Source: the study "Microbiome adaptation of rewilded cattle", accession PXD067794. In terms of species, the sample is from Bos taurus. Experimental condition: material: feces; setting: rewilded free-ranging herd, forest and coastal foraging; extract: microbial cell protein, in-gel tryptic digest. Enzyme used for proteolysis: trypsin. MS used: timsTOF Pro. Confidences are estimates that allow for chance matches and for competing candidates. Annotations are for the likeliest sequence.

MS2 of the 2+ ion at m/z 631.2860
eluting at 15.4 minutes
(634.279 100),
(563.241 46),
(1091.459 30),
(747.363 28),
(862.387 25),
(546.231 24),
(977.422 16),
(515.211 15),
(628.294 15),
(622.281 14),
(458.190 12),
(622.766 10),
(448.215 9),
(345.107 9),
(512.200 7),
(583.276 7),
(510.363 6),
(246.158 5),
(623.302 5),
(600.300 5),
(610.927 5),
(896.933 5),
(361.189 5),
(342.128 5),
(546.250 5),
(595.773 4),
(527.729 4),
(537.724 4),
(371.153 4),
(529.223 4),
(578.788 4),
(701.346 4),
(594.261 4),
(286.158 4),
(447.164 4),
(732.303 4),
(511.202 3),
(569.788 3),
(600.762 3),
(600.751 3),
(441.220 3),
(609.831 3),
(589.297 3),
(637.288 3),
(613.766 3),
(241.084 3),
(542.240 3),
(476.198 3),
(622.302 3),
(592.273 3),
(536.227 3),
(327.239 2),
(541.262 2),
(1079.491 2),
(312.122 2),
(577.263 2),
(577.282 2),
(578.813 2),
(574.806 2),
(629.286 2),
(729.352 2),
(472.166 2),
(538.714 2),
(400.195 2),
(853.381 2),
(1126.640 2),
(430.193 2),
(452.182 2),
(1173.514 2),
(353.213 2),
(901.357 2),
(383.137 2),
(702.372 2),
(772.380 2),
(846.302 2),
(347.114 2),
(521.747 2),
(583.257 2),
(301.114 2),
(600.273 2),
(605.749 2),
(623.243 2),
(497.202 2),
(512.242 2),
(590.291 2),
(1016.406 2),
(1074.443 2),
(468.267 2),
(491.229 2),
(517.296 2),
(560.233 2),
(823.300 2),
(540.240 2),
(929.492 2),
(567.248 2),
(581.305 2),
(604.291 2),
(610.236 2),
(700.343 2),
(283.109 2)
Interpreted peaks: 246.158 y2 +AR, 361.189 y3 +D, 448.215 y4 +S, 563.241 y5 +D, 634.279 y6 +A, 747.363 y7 +L, 862.387 y8 +D, 977.422 y9 +D, 1091.459 y10 +N, 546.231 y10^2+, 595.773 y11^2+ +V, 515.211 b5, 628.294 b6 +L, 1016.406 b10, 729.352 y7-H2O, 1074.443 y10-NH3, 537.724 y10-NH3^2+, 1173.514 y11-NH3, 497.202 b5-H2O, 600.300 a6, 622.281 p-H2O^2+, 622.766 p-NH3^2+, 345.107 int. NDD, 458.190 int. NDDL
Peptide candidates:
1. AVNDDLADSDAR, 99%
Molecular formula: C49H80N16O23
Calculated mass: 1260.5582 Da
Explained intensity: 64%
Termini: one end was not made by the enzyme
Order taken from the database: A11-R12